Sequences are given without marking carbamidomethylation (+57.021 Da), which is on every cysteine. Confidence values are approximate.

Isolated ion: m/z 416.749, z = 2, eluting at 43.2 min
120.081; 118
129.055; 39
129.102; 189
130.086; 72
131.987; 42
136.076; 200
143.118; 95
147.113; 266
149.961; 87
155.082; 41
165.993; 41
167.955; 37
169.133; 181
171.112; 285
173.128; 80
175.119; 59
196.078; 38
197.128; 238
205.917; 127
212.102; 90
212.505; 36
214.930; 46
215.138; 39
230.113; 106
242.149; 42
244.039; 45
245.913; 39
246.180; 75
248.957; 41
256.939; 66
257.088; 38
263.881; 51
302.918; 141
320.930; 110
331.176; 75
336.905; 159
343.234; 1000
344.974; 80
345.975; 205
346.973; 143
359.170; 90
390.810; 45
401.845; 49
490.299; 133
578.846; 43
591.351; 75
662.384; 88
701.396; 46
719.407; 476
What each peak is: [(147.113, "y1"), (246.180, "y2"), (343.234, "y3"), (490.299, "y4"), (591.351, "y5"), (662.384, "y6"), (719.407, "y7"), (171.112, "b2"), (242.149, "b3"), (129.102, "y1-H2O"), (130.086, "y1-NH3"), (701.396, "y7-H2O"), (143.118, "a2"), (169.133, "int PV-CO"), (197.128, "int PV"), (212.102, "int GAT-H2O"), (230.113, "int GAT"), (120.081, "Imm-F")]
Peptide: LGATFPVK [0.99]
Elemental formula: C40H65N9O10
Monoisotopic mass: 831.4854 Da
Bonds covered: 7 of 7
Species: Aspergillus fumigatus
Measured neutral mass: 831.483 Da

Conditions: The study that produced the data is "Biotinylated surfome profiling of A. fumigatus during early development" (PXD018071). Derived from Aspergillus fumigatus CEA10. Surface biotinylation, bead disruption, PBS then SDS extraction, streptavidin enrichment, trypsin/Lys-C digestion, nanoLC Q Exactive HF data-dependent MS2 (Top15), two analytical replicates. Sample details: strain: CEA10; extract: SDS buffer extract. The proteins had been digested by trypsin. MS used: Q Exactive HF.